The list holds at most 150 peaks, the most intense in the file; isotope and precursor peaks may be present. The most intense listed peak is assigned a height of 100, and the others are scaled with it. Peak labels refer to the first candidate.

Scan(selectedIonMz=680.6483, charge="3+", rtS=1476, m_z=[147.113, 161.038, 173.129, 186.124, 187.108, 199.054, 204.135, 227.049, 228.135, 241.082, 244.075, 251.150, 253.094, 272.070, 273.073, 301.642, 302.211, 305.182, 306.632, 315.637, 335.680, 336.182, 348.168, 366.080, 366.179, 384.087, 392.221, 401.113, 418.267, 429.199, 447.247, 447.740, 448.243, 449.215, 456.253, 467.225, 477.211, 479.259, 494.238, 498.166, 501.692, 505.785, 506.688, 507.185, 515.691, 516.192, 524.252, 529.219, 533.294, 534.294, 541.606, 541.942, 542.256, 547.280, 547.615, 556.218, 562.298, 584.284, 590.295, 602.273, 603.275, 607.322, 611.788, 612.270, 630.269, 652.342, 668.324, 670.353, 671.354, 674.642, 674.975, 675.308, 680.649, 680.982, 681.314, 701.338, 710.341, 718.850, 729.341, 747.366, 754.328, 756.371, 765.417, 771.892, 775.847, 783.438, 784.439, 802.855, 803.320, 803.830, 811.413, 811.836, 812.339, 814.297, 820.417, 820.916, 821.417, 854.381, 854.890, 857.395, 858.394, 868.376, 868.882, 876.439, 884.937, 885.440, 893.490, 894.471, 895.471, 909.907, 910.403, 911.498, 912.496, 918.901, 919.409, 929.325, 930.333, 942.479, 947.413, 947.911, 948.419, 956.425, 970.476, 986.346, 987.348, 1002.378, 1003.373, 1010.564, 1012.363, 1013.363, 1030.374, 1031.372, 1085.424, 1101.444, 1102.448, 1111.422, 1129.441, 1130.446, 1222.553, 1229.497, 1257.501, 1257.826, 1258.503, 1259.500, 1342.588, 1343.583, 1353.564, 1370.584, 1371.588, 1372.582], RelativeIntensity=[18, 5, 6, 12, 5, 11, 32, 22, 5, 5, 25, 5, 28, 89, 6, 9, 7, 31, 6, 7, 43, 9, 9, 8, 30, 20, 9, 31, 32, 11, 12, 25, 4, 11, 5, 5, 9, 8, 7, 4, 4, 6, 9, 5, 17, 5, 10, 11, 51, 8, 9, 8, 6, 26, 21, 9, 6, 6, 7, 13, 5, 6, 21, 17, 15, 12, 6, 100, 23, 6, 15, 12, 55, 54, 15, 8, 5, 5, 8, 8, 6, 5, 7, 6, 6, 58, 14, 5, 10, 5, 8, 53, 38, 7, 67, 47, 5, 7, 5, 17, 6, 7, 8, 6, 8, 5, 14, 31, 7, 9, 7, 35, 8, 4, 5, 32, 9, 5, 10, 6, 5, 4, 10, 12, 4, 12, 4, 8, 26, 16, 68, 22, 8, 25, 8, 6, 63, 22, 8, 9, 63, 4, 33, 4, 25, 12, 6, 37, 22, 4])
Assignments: 147.11 [y1 +K], 204.14 [y2 +G], 305.18 [y3 +T], 418.27 [y4 +I], 533.29 [y5 +D], 670.35 [y6 +H], 335.68 [y6++], 783.44 [y7 +I], 392.22 [y7++], 911.50 [y8 +Q], 456.25 [y8++], 1010.56 [y9 +V], 505.79 [y9++], 771.89 [y13++], 820.42 [y14++ +P], 547.28 [y14+++], 884.94 [y15++ +E], 590.30 [y15+++], 272.07 [b2 +C[+57.0215]Q[-17.0265]], 401.11 [b3 +E], 498.17 [b4 +P], 814.30 [b6 +C[+57.0215]R], 929.33 [b7 +D], 1030.37 [b8 +T], 515.69 [b8++], 1129.44 [b9 +V], 1257.50 [b10 +Q], 1370.58 [b11 +I], 754.33 [b12++ +H], 811.84 [b13++ +D], 868.38 [b14++ +I], 918.90 [b15++ +T], 947.41 [b16++ +G], 186.12 [y2-H2O], 187.11 [y2-NH3], 652.34 [y6-H2O], 893.49 [y8-H2O], 894.47 [y8-NH3], 447.25 [y8-H2O++], 447.74 [y8-NH3++], 811.41 [y14-H2O++], 384.09 [b3-NH3], 1012.36 [b8-H2O], 506.69 [b8-H2O++], 1111.42 [b9-H2O], 556.22 [b9-H2O++], 1353.56 [b11-NH3], 803.32 [b13-NH3++], 909.91 [b15-H2O++], 244.08 [a2], 1002.38 [a8], 1101.44 [a9], 1229.50 [a10], 1342.59 [a11], 674.64 [prec-H2O+++], 674.98 [prec-NH3+++], 680.65 [prec+++], 228.14 [internal VQ], 241.08 [internal Q[-17.0265]E], 251.15 [internal IH], 253.09 [internal HD], 366.18 [internal IHD], 467.23 [internal HDIT], 479.26 [internal IHDI], 494.24 [internal QIHD], 529.22 [internal PC[+57.0215]RD], 630.27 [internal PC[+57.0215]RDT], 729.34 [internal PC[+57.0215]RDTV], 273.07 [b2 M+1], 336.18 [y6++ M+1], 448.24 [y8-NH3++ M+1], 507.19 [b8-H2O++ M+1], 516.19 [b8++ M+1], 534.29 [y5 M+1], 547.62 [y14+++ M+1], 671.35 [y6 M+1], 675.31 [prec-NH3+++ M+1], 680.98 [prec+++ M+1], 681.31 [prec+++ M+2], 784.44 [y7 M+1], 812.34 [b13++ M+1], 820.92 [y14++ M+1], 821.42 [y14++ M+2], 868.88 [b14++ M+1], 885.44 [y15++ M+1], 895.47 [y8-NH3 M+1], 910.40 [b15-H2O++ M+1], 912.50 [y8 M+1], 919.41 [b15++ M+1], 930.33 [b7 M+1], 947.91 [b16++ M+1], 948.42 [b16++ M+2], 1003.37 [a8 M+1], 1013.36 [b8-H2O M+1], 1031.37 [b8 M+1], 1102.45 [a9 M+1], 1130.45 [b9 M+1], 1258.50 [b10 M+1], 1259.50 [b10 M+2], 1343.58 [a11 M+1], 1371.59 [b11 M+1], 1372.58 [b11 M+2]
Possible peptides:
- C[+57.0215]Q[-17.0265]EPC[+57.0215]RDTVQIHDITGK (favoured)
Measured neutral mass: 2038.923 Da

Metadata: The material is from Ursus arctos arctos. Conditions of this sample: material: blood plasma (EDTA); extract: 50K MWCO filter permeate. enzyme=trypsin. Spectra were acquired by HCD fragmentation; the instrument was Q Exactive HF.